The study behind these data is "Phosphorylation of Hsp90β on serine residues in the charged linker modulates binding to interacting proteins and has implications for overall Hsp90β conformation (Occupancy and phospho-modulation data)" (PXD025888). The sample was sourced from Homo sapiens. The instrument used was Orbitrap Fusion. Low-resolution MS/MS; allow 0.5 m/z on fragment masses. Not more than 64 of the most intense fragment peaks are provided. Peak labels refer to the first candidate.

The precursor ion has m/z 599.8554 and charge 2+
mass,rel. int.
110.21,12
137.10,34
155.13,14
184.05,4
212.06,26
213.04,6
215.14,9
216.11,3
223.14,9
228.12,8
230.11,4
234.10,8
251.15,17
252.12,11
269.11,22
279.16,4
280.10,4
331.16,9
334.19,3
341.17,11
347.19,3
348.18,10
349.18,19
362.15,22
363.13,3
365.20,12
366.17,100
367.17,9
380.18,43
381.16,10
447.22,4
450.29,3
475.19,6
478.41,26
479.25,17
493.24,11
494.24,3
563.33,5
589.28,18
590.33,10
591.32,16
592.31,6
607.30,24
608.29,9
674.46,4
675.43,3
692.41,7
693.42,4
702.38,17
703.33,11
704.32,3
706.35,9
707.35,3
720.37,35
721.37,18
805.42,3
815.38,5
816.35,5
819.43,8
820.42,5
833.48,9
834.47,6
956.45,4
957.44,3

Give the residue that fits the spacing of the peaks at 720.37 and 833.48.
With a residue mass of 113.08, leucine or isoleucine (L/I) matches the gap of 113.11.

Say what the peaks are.
y1 +K(+8) = 155.13, y2 +N = 269.11, y3 +P = 366.17, y4 +I = 479.25, y6 +NL = 706.35, y7 +I = 819.43, y8 +H = 956.45, b3 +ELH = 380.18, b4 +I = 493.24, b5 +N = 607.30, b6 +L = 720.37, b7 +I = 833.48, y1-18 = 137.10, y2-18 = 251.15, y3-18 = 348.18, y3-17 = 349.18, b3-18 = 362.15, b4-18 = 475.19, b5-18 = 589.28, b6-18 = 702.38, b7-18 = 815.38, b7-17 = 816.35, a2 = 215.14, a6 = 692.41, a7 = 805.42, y3 iso1 = 367.17, b3 iso1 = 381.16, b4 iso1 = 494.24, b5 iso1 = 608.29, y6 iso1 = 707.35, b6 iso1 = 721.37, y7 iso1 = 820.42, b7 iso1 = 834.47, y8 iso1 = 957.44

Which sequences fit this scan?
ELHINLIPNK(+8), 99%

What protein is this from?
Heat shock protein HSP 90-alpha A2 (HSP90AA2P, Q14568), residues 75 to 84; number of other genes with the same peptide: 1.

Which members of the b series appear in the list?
b3, b4, b5, b6 and b7.

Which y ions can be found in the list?
y1, y2, y3, y4, y6, y7 and y8.

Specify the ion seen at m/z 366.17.
Identity of m/z 366.17: y3 - the last 3 residues (PNK), charge 1+.